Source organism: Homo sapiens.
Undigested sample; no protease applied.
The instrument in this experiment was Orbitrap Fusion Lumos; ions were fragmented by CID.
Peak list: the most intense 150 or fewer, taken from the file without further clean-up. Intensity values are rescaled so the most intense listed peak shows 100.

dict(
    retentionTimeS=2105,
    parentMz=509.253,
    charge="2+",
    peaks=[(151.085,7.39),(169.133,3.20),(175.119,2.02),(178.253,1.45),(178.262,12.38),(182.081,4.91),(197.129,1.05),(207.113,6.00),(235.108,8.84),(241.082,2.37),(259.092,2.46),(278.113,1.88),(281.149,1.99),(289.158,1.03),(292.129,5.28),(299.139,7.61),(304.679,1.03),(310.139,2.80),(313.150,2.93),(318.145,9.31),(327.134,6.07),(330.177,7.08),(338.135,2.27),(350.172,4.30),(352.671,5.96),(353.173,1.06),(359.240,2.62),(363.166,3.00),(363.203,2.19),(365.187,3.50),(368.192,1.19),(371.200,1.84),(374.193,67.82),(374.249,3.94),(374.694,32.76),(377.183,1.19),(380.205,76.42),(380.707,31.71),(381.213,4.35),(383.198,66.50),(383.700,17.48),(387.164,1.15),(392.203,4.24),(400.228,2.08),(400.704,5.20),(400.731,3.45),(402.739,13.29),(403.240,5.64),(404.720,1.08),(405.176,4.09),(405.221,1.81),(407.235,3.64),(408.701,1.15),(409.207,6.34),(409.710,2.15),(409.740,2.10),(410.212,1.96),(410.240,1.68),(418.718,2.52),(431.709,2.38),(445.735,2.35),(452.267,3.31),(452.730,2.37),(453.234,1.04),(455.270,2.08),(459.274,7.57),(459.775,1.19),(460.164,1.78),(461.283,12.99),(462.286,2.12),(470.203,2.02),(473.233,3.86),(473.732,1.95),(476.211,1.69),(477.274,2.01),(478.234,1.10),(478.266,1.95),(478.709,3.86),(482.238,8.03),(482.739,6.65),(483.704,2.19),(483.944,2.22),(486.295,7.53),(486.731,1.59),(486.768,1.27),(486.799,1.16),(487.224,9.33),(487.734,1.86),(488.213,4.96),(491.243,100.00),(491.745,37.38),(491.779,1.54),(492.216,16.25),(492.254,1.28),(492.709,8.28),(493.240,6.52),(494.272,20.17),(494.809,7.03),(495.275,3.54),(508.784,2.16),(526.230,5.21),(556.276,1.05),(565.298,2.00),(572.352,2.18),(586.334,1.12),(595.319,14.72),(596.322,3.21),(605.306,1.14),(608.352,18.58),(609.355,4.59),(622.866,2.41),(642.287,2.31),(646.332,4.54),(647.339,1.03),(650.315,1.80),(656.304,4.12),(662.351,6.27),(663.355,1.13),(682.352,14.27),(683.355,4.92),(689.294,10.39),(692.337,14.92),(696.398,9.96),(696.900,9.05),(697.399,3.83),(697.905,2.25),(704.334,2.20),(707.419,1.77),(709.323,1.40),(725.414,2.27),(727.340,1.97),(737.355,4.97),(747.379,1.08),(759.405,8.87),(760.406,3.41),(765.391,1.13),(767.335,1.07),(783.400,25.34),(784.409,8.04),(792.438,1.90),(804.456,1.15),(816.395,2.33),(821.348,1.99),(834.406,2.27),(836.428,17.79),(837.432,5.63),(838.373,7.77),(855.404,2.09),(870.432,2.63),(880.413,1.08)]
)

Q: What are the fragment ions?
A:
| m/z | ion |
|---|---|
| 182.081 | y1 +Y |
| 281.149 | y2 +V |
| 494.272 | y4 +GR |
| 595.319 | y5 +T |
| 682.352 | y6 +S |
| 783.400 | y7 +T |
| 392.203 | y7^2+ |
| 870.432 | y8 +S |
| 235.108 | b2 +FS |
| 737.355 | b7 |
| 836.428 | b8 +V |
| 418.718 | b8^2+ |
| 289.158 | y5-H2O^2+ |
| 765.391 | y7-H2O |
| 383.198 | y7-H2O^2+ |
| 318.145 | b3-H2O |
| 405.176 | b4-H2O |
| 207.113 | a2 |
| 383.700 | y7-H2O^2+ 13C |
| 495.275 | y4 13C |
| 596.322 | y5 13C |
| 683.355 | y6 13C |
| 784.409 | y7 13C |
| 837.432 | b8 13C |

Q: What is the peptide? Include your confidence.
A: {"FSTSTGRVY": "99%"}

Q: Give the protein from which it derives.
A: Serine/threonine-protein kinase NLK (NLK, Q9UBE8), residues 443 to 451.

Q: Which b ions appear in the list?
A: b2, b7 and b8.

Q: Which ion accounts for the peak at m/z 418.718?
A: m/z 418.718 is due to b8^2+, that is, the first 8 residues (FSTSTGRV), charge 2+.

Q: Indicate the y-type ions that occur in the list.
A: y1, y2, y4, y5, y6, y7 and y8.